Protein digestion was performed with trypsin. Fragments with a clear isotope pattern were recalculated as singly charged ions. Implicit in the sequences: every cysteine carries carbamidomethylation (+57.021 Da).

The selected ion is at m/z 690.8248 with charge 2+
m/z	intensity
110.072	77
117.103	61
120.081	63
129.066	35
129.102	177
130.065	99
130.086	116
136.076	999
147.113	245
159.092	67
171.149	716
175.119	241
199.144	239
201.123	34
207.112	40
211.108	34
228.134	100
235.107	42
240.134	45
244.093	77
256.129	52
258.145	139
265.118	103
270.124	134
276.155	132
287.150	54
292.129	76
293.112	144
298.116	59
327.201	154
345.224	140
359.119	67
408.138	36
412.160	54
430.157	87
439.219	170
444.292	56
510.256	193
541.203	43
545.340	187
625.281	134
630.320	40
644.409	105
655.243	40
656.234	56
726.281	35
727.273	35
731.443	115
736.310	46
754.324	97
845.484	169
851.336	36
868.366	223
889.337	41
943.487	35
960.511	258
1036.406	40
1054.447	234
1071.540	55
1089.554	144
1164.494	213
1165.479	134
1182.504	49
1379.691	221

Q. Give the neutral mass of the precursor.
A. 1379.635 Da; that is (m/z − 1.00728) times 2.

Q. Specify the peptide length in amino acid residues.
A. 11 residues in total.

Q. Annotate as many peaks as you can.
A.
ion	m/z
imm. Y	136.076
a2	171.149
y1	147.113
b2	199.144
y8	1054.447
y7	868.366
y9-H2O	1164.494
y4	510.256
y1-H2O	129.102
y3	439.219
b3	327.201
YE internal	293.112
y2-H2O	258.145
y9-NH3	1165.479
y5	625.281
y2	276.155
y1-NH3	130.086
YE-CO internal	265.118
VQ internal	228.134
y6	754.324
NEDA internal	430.157
NE internal	244.093
NED internal	359.119
imm. W	159.092
y9	1182.504
y6-H2O	736.310
AY internal	235.107
AY-CO internal	207.112
y7-NH3	851.336

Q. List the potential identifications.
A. VVQWNEDAYEK
Confidence in the match: 0.99

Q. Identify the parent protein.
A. Uncharacterized protein LOC118265177 (LOC118265177, A0A9R0E6A1, Spodoptera frugiperda), residues 247 to 257 (shared; other genes: 1).